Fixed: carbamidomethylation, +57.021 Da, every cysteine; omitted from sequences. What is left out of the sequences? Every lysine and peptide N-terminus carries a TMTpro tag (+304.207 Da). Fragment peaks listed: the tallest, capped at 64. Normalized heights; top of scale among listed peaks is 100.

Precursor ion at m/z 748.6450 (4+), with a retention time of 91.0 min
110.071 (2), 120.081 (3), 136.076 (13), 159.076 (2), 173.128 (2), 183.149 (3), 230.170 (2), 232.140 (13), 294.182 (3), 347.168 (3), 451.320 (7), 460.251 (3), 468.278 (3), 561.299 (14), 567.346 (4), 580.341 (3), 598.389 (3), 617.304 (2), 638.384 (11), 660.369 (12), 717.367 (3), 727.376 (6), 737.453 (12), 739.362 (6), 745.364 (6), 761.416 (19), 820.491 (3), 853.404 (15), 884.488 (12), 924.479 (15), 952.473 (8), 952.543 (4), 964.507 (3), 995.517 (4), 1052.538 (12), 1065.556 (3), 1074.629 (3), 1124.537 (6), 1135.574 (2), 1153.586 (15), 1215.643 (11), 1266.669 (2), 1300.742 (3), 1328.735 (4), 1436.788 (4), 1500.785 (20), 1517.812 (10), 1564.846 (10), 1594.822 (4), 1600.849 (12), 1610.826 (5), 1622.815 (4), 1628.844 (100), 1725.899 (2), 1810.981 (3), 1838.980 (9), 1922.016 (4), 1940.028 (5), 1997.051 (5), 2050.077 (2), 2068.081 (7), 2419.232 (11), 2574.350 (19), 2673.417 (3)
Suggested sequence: YVAVM(+15.99)PPHIGDQPLTGAYTVTLDGR [firm, 99%]
Modifications: oxidation on M5
Molecular formula: C128[13C]7H212N32[15N]2O40S
Calculated monoisotopic mass: 2990.5496 Da
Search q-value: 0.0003
Measured neutral mass: 2990.551 Da
Order not fixed by the main ion series: P6-H8, G10-D11, G24-R25
Assigned peaks: 110.07 [Imm-H], 136.08 [Imm-Y], 159.08 [internal TG], 232.14 [y2], 347.17 [y3], 460.25 [y4], 468.28 [b1], 561.30 [y5], 567.35 [b2], 617.30 [internal PPHIGD], 638.38 [b3], 660.37 [y6], 737.45 [b4], 761.42 [y7], 820.49 [b5-CH4SO], 884.49 [b5], 924.48 [y8], 995.52 [y9], 1052.54 [y10], 1135.57 [y11-H2O], 1153.59 [y11], 1215.64 [b8], 1266.67 [y12], 1300.74 [a9], 1328.74 [b9], 1436.79 [b11-CH4SO], 1500.79 [b11], 1564.85 [b12-CH4SO], 1600.85 [a12], 1610.83 [b12-H2O], 1628.84 [b12], 1725.90 [b13], 1810.98 [a14], 1838.98 [b14], 1922.02 [b15-H2O], 1940.03 [b15], 1997.05 [b16], 2050.08 [b17-H2O], 2068.08 [b17]

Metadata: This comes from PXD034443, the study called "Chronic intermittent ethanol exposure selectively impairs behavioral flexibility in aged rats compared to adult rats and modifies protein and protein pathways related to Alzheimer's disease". Source species: Rattus norvegicus. Sample conditions: material: hippocampus; time: young adult (8 weeks old at start); tmt mix: ethanol gavage and water gavage rats; fraction: 4. The digest was prepared with trypsin. Spectrometer: Q Exactive HF.